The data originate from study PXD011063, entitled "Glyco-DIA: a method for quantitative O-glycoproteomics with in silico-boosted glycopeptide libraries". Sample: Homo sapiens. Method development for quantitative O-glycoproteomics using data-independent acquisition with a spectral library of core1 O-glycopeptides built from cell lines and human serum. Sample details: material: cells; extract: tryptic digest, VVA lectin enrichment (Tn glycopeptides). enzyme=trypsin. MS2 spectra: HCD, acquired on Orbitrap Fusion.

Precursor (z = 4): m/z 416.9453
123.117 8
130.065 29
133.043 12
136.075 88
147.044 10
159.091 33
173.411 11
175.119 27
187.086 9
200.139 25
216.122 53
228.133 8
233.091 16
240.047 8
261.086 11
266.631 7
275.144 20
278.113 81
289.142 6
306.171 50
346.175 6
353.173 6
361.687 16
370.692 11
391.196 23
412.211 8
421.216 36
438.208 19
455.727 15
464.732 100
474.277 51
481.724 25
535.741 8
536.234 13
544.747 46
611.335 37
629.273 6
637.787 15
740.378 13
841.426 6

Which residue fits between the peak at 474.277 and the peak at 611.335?
Gap 137.058: histidine (H), residue mass 137.059.

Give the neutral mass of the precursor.
Taking the proton mass 1.00728 off the m/z and then multiplying by 4 gives 1663.752 Da.

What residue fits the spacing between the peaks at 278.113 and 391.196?
The interval measures 113.083 and matches leucine or isoleucine (L/I), residue mass 113.084.

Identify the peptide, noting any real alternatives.
* YNIWC[+57.0215]STEHGNKR (0.99)

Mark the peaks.
175.119,y(1)
474.277,y(4)
611.335,y(5)
306.171,y(5)²⁺
740.378,y(6)
370.692,y(6)²⁺
841.426,y(7)
421.216,y(7)²⁺
464.732,y(8)²⁺
544.747,y(9)²⁺
637.787,y(10)²⁺
278.113,b(2)
391.196,b(3)
361.687,y(6)-H2O²⁺
412.211,y(7)-H2O²⁺
455.727,y(8)-H2O²⁺
535.741,y(9)-H2O²⁺
536.234,y(9)-NH3²⁺
629.273,y(10)-NH3²⁺
261.086,b(2)-NH3
200.139,internal-NI-CO
228.133,internal-NI
133.043,Imm-C(cam)
136.075,Imm-Y
159.091,Imm-W

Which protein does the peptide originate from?
YTH domain-containing family protein 2 (YTHDF2, Q9Y5A9), residues 429 to 441.